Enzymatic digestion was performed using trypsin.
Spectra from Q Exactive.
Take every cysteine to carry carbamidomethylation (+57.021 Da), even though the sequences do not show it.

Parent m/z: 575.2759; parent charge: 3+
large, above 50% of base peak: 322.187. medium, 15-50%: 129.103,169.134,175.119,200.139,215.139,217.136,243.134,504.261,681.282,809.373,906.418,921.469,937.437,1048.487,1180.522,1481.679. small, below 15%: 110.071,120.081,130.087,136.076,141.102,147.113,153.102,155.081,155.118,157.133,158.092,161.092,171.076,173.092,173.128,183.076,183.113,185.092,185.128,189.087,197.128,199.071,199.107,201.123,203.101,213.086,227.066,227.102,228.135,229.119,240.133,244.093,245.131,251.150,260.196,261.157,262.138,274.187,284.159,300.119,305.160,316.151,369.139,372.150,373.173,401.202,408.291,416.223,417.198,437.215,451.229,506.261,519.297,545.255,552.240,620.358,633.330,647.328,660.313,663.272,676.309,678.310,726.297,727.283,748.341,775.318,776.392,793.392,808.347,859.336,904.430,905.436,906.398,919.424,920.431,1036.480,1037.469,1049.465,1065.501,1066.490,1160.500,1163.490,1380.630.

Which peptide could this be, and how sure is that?
IETSIDQQKEDDFR
Reliability: 0.99

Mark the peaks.
* 175.12 = y1+
* 322.19 = y2+
* 437.22 = y3+
* 552.24 = y4+
* 681.28 = y5+
* 809.37 = y6+
* 937.44 = y7+
* 1065.50 = y8+
* 1180.52 = y9+
* 1380.63 = y11+
* 1481.68 = y12+
* 243.13 = b2+
* 158.09 = y1-NH3+
* 305.16 = y2-NH3+
* 663.27 = y5-H2O+
* 919.42 = y7-H2O+
* 1163.49 = y9-NH3+
* 215.14 = a2+
* 161.09 = int. TS-CO
* 171.08 = int. TS-H2O
* 173.13 = int. SI-CO
* 183.11 = int. SI-H2O
* 189.09 = int. TS
* 201.12 = int. SI
* 229.12 = int. ID
* 244.09 = int. DQ
* 316.15 = int. SID
* 372.15 = int. DQQ
* 373.17 = int. KED
* 417.20 = int. TSID
* 120.08 = imm. F

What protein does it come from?
OBP18 (677677, A0A7M6UBW1), residues 35 to 48.

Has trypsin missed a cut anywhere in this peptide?
No cut occurred after K9, so the count is 1.

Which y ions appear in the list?
y1, y2, y3, y4, y5, y6, y7, y8, y9, y11 and y12.